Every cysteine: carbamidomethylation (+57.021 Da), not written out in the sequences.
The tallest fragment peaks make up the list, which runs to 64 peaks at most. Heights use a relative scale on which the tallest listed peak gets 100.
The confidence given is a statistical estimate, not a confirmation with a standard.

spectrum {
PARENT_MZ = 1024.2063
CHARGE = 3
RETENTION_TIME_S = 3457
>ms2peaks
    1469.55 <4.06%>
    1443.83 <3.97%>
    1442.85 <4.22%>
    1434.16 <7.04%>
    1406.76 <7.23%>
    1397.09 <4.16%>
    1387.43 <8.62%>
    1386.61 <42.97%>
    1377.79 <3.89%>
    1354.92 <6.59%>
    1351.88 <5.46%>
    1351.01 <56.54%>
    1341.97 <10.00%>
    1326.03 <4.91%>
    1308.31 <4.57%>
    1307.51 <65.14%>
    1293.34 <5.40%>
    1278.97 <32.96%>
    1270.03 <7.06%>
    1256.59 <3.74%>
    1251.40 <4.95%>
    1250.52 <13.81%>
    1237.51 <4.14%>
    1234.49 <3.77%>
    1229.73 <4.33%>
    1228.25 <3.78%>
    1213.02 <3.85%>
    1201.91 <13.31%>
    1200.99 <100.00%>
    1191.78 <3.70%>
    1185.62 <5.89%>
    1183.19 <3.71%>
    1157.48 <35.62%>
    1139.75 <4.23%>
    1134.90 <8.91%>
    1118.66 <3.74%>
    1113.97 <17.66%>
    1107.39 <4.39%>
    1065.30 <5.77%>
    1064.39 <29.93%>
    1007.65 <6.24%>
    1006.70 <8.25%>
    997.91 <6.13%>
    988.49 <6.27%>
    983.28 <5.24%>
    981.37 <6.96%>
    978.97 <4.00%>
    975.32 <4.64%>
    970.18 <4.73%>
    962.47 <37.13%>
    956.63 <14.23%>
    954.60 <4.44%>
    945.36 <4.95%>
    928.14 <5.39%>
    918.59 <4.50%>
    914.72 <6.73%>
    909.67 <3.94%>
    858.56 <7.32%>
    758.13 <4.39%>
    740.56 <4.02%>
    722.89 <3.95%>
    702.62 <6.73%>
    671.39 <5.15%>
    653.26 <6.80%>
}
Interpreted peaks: nothing assigned
Peptide: no confident match
Observed mass: 3069.597 Da

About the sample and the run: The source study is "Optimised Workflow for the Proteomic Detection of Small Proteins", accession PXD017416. Sample organism: Bacillus subtilis subsp. subtilis str. 168. Experimental condition: strain: 168 trp+; material: cells (intracellular proteins); extract: Lys-C digest; method: LTQ Orbitrap Elite, CID. Tandem mass spectra were obtained by CID. Expect fragment mass errors of up to 0.5 m/z.